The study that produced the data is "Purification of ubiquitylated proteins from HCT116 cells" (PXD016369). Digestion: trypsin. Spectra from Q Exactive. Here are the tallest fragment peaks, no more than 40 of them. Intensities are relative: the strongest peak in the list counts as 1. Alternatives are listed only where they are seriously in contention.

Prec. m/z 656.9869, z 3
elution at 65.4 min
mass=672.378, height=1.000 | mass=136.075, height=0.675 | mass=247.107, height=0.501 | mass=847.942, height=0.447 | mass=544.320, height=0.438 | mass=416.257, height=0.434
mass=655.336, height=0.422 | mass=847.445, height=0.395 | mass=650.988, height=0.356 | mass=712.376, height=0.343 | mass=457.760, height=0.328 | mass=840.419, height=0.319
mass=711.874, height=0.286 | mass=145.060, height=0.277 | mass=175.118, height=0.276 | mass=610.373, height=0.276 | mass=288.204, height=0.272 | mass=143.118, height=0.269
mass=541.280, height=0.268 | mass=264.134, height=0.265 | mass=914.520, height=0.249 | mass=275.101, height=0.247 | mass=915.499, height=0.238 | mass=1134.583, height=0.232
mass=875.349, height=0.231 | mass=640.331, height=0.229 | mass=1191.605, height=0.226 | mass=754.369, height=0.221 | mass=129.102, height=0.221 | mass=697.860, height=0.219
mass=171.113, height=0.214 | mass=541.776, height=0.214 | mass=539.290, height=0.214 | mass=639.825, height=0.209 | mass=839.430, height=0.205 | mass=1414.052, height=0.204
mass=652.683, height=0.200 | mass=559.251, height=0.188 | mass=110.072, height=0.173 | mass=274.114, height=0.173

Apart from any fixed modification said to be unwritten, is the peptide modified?
Yes, this peptide has a diglycine remnant of ubiquitin on K11.

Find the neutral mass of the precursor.
Mass (neutral) 1967.939 Da, computed as (m/z − 1.00728) × 3.

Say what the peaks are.
y1 (175.118), y2 (288.204), y3 (416.257), y4 (544.320), y5 (672.378), y6 (914.520), y6++ (457.760), y7++ (539.290), y8 (1134.583), y9 (1191.605), y10++ (639.825), y12++ (754.369), y14++ (839.430), b2-H2O (274.114), b2-NH3 (275.101), b5-H2O (559.251), b9-NH3 (875.349), a2 (264.134), p-H2O+++ (650.988), internal GL-CO (143.118), internal SG (145.060), internal GL (171.113), immonium Y (136.075), y10++ isotope (640.331)

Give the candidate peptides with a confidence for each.
QYGLDNSGGYK[+114.0429]QQQLR (0.99)